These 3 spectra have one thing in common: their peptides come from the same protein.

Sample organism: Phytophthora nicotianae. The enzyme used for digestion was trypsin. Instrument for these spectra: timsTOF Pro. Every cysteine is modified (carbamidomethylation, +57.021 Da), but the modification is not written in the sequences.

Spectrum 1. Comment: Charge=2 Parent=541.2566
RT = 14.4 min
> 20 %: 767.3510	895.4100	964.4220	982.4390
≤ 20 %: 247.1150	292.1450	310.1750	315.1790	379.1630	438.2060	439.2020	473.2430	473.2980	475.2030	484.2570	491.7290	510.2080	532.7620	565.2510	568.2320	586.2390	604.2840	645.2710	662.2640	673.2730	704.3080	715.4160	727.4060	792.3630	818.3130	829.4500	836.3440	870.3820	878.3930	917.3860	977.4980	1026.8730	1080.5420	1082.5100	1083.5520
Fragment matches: {"310.1750": "y2 +YK", "473.2430": "y3 +Y", "604.2840": "y4 +M", "767.3510": "y5 +Y", "895.4100": "y6 +Q", "982.4390": "y7 +S", "491.7290": "y7(2+)", "878.3930": "y6-17", "964.4220": "y7-18", "917.3860": "b7-18", "379.1630": "int(SQY)", "510.2080": "int(SQYM)", "586.2390": "int(QYMY)"}
Candidate peptides:
  VSQYMYYK (confidence 99%)

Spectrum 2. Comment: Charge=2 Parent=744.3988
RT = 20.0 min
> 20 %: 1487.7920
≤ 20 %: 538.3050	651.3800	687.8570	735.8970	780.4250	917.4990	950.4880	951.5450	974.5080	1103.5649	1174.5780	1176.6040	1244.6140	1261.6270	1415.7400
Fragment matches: {"538.3050": "y4", "651.3800": "y5 +I", "780.4250": "y6 +E", "917.4990": "y7 +H", "974.5080": "y8 +G", "1103.5649": "y9 +E", "1174.5780": "y10 +A", "1261.6270": "y11 +S", "687.8570": "y12(2+) +I", "950.4880": "b9", "1244.6140": "y11-17", "735.8970": "p-17(2+)", "1487.7920": "p"}
Candidate peptides:
  LISAEGHEIYISR (confidence 99%)

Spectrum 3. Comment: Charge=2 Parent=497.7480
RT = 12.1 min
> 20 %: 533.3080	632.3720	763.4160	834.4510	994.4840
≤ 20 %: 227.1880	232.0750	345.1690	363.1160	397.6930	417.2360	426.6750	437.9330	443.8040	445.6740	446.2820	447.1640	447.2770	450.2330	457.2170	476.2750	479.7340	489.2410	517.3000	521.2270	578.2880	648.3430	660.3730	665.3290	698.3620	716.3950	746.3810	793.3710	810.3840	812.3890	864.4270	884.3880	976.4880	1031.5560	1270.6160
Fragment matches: {"533.3080": "y5", "632.3720": "y6 +V", "763.4160": "y7 +M", "834.4510": "y8 +A", "232.0750": "b2 +CA", "363.1160": "b3 +M", "746.3810": "y7-17", "994.4840": "p"}
Candidate peptides:
  CAMVSGTIR (confidence 99%)

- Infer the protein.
  Elongin-C (AM587_10006653, W2IR84).

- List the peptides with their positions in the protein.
  LISAEGHEIYISR (17-29), CAMVSGTIR (31-39), VSQYMYYK (66-73).

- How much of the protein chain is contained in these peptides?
  30 of the 105 residues, or 29%.